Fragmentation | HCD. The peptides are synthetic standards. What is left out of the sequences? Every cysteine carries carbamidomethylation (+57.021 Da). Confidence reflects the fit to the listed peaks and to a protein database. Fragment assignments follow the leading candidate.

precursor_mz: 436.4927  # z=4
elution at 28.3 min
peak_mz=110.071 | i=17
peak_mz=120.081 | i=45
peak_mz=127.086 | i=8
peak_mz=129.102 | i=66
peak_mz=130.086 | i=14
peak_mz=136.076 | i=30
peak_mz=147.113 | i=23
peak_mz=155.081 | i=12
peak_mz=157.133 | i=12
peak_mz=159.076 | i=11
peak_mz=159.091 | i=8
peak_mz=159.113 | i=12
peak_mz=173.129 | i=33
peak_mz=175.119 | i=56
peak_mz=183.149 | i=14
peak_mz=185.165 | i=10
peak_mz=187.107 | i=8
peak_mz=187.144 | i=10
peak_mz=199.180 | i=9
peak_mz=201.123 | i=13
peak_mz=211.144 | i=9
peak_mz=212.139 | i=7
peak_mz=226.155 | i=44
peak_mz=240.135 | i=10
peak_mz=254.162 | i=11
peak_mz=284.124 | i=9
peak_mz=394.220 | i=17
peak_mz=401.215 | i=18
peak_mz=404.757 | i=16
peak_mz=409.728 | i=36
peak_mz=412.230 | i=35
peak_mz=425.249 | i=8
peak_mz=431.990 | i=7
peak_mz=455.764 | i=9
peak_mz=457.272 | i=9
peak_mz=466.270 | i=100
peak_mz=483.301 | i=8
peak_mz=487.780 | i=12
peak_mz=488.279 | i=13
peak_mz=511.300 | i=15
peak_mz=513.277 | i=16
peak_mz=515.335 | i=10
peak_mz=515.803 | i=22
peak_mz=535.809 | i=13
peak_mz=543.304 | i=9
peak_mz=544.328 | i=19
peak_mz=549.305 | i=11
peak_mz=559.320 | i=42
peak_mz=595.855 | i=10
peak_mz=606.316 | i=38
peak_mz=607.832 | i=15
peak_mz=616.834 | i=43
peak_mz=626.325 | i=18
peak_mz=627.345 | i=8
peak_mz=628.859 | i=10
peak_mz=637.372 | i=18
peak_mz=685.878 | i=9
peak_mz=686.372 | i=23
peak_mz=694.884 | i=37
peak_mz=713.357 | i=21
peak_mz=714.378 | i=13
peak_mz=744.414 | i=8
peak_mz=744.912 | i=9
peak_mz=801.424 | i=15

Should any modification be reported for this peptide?
No modifications to list.

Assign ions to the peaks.
175.119 y1+ +R, 488.279 y4+ +EAL, 409.728 y7++ +SSR, 466.270 y8++ +L, 515.803 y9++ +V, 559.320 y10++ +S, 616.834 y11++ +D, 254.162 b2+ +RP, 412.230 b4+ +GT, 511.300 b5+ +V, 626.325 b6+ +D, 713.357 b7+ +S, 801.424 y7-NH3+, 401.215 y7-NH3++, 607.832 y11-H2O++, 394.220 b4-H2O+, 483.301 a5+, 431.990 precursor-H2O++++, 127.086 int. PG-CO, 155.081 int. PG, 159.076 int. GT, 159.113 int. SV-CO, 173.129 int. TV-CO, 187.107 int. SV, 201.123 int. TV

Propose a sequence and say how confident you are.
1. RPGTVDSVLSSREALR - confident, 99%

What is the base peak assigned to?
For m/z 466.270, the assignment is y8++: the last 8 residues (LSSREALR), charge 2+.

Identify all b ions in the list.
b2, b4, b5, b6 and b7.

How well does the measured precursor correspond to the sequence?
By calculation the m/z is 436.4932, which means an error of -1.0 ppm.

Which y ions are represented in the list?
y1, y4, y7, y8, y9, y10 and y11.